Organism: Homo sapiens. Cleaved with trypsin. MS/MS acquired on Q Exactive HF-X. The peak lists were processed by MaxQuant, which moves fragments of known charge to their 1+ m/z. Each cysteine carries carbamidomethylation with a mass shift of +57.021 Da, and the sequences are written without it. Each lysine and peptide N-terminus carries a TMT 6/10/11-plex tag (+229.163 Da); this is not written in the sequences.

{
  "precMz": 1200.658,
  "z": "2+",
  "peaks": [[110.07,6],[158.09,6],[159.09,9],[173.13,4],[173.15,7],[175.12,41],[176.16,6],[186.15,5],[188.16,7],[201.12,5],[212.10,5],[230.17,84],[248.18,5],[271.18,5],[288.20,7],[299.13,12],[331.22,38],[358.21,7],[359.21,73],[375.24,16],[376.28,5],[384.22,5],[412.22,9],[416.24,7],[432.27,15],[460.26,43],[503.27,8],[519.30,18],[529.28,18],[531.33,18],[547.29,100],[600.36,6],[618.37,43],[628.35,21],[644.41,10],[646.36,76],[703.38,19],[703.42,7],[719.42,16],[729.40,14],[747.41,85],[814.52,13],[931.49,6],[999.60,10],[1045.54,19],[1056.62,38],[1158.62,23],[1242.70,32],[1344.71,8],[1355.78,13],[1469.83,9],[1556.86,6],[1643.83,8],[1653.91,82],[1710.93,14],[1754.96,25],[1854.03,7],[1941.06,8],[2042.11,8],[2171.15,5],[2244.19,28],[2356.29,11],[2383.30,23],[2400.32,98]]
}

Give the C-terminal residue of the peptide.
R (arginine).

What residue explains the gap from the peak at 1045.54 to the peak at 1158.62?
The observed gap, 113.08, agrees with the residue mass of leucine or isoleucine (L/I), 113.08.

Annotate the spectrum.
y1+ (175.12), y2+ (288.20), y3+ (375.24), y5+ (531.33), y6+ (644.41), y8+ (814.52), y10+ (999.60), y11+ (1056.62), y12+ (1242.70), y13+ (1355.78), y14+ (1469.83), y15+ (1556.86), y16+ (1653.91), y17+ (1754.96), y18+ (1854.03), y19+ (1941.06), y20+ (2042.11), b1+ (359.21), b2+ (460.26), b3+ (547.29), b4+ (646.36), b5+ (747.41), b7+ (931.49), b8+ (1045.54), b9+ (1158.62), b10+ (1344.71), b14+ (1643.83), y1-NH3+ (158.09), y2-NH3+ (271.18), y3-NH3+ (358.21), b3-H2O+ (529.28), b4-H2O+ (628.35), b5-H2O+ (729.40), a1+ (331.22), a2+ (432.27), a3+ (519.30), a4+ (618.37), a5+ (719.42), precursor+ (2400.32), int. VT-CO (173.13), int. VT (201.12), int. PSN (299.13), int. PSNL (412.22), W immonium (159.09), cleaved tag (230.17)

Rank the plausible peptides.
* ETSVTPSNLWGGQGLLGVSIR	very strong

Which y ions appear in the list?
y1, y2, y3, y5, y6, y8, y10, y11, y12, y13, y14, y15, y16, y17, y18, y19 and y20.

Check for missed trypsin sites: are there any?
None present.